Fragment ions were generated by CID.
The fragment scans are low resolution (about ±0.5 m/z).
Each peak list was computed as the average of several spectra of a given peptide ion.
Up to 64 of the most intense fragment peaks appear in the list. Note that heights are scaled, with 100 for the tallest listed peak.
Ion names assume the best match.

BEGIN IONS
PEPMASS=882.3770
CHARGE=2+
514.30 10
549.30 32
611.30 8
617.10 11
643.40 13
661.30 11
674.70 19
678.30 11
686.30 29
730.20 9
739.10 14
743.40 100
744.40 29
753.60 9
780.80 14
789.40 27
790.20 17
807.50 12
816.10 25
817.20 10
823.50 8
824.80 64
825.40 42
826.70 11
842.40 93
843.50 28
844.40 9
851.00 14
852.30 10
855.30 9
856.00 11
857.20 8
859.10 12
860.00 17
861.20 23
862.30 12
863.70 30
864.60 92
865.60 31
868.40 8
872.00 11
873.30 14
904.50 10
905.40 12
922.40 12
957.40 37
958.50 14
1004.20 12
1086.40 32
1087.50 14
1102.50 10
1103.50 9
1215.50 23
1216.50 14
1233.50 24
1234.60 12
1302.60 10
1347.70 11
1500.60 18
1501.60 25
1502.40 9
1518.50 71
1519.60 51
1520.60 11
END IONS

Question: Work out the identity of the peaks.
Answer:
y5 549.30
y6 686.30
y7 743.40
y8 842.40
y9 957.40
y10 1086.40
y11 1233.50
y12 1347.70
y13²⁺ 739.10
y15²⁺ 824.80
b6 678.30
b8 922.40
b11 1215.50
b12 1302.60
b14 1518.50
b6-NH3 661.30
b14-H2O 1500.60
b14-NH3 1501.60
y14²⁺ or b7-H2O 789.40
parent-H2O²⁺ 873.30
y7 M+1 744.40
y8 M+1 843.50
y9 M+1 958.50
y10 M+1 1087.50
y11 M+1 1234.60
b14-NH3 M+1 1502.40
b14 M+1 1519.60

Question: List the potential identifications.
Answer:
#1 DATENFEDVGHSTDAR, probability 99%

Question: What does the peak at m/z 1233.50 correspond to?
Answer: It is y11 at m/z 1233.50: the last 11 residues (FEDVGHSTDAR), charge 1+.

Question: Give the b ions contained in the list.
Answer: b6, b8, b11, b12 and b14.

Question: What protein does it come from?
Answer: Cytochrome b5 (Cyb5a, P00173), residues 58 to 73.